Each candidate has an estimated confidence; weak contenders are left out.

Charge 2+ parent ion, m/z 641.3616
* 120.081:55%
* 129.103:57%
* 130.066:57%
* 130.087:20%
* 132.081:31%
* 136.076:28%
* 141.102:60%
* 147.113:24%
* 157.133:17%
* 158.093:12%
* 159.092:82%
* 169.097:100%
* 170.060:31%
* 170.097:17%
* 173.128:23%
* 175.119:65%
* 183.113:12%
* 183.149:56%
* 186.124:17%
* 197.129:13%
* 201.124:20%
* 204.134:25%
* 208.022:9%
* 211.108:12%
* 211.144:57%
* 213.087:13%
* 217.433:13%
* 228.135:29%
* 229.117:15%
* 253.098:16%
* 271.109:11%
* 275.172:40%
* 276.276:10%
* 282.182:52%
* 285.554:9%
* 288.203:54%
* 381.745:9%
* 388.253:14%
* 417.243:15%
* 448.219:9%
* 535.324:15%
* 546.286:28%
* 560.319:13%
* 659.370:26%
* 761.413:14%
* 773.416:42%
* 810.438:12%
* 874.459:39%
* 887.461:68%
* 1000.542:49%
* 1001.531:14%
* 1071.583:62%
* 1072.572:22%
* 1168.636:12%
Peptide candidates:
* LPALNNIEEIR (high, 99%)
Modifications: none | Calculated mass: 1280.7089 Da | Error: -0.2 ppm | Intensity explained: 37% | Bond coverage: 10 of 10 | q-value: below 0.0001 | Residues the ladder does not order: none
Ion assignments:
y7+ 887.461
y1+ 175.119
y9+ 1071.583
b2+ 211.144
a2+ 183.149
y2+ 288.203
b3+ 282.182
y8+ 1000.542
y6+ 773.416
y4+ 546.286
y5+ 659.370
y3+ 417.243
y10+ 1168.636
y1-NH3+ 158.093

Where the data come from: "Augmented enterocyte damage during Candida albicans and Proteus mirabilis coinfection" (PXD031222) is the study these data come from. Organisms in this study: Candida albicans and Proteus mirabilis HI4320. Sample details: strain: HI4320; medium: KBM cell culture medium; treatment: none (unconditioned medium); time: 5 h. Protease for the digest: trypsin. The data come from Q Exactive HF.